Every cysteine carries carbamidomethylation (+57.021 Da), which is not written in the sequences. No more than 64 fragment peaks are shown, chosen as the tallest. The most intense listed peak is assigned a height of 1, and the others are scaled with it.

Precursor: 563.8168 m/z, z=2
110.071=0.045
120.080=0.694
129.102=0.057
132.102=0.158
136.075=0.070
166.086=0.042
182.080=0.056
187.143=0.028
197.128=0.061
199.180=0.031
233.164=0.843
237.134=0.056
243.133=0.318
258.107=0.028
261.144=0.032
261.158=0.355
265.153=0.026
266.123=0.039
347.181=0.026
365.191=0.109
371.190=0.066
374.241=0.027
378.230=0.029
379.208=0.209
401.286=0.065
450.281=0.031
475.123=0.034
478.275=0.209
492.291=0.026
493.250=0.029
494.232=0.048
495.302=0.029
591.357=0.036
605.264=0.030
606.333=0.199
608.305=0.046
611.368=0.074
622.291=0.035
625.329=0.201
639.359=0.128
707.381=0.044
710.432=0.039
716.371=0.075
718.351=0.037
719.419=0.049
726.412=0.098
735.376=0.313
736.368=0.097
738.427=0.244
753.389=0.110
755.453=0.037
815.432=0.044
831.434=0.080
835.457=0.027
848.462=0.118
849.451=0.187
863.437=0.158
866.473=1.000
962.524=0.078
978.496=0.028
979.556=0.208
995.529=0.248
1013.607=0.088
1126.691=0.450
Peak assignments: y1 at 132.102; y2 at 261.144; y5 at 625.329; y6 at 753.389; y8 at 979.556; b2 at 261.158; b3 at 374.241; b5 at 639.359; b6 at 738.427; b8 at 995.529; y2-H2O at 243.133; y3-H2O at 371.190; y5-NH3 at 608.305; y6-H2O at 735.376; y6-NH3 at 736.368; y8-NH3 at 962.524; b8-NH3 at 978.496; a2 at 233.164; a5 at 611.368; a6 at 710.432; internal HV at 237.134; internal QE at 258.107; internal QH at 266.123; internal QHV at 365.191; internal LQH at 379.208; internal LQHV at 478.275; internal LLQH at 492.291; internal QHVQ at 493.250; internal HVQE at 494.232; Imm-H at 110.071; Imm-F at 120.080
Proposed sequence: FLLQHVQEL, probability 0.99
PTMs: none
Elemental formula: C53H83N13O14
Error: +0.7 ppm
Protein match: Nucleotide-binding oligomerization domain-containing protein 2 (NOD2, Q9HC29)
Neutral mass: 1125.619 Da

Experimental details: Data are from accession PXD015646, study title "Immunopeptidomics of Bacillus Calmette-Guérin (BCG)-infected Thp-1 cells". Experimental condition: organism: Homo sapiens infected with Mycobacterium bovis BCG; strain: THP-1; material: macrophage-like cells (PMA-differentiated); treatment: infection with BCG-GFP; extract: HLA class I-bound peptides (W6/32 immunoprecipitation); fraction: pooled odd HPLC fractions. No enzymatic digestion preceded the measurement of these peptides. The instrument was Orbitrap Fusion Lumos.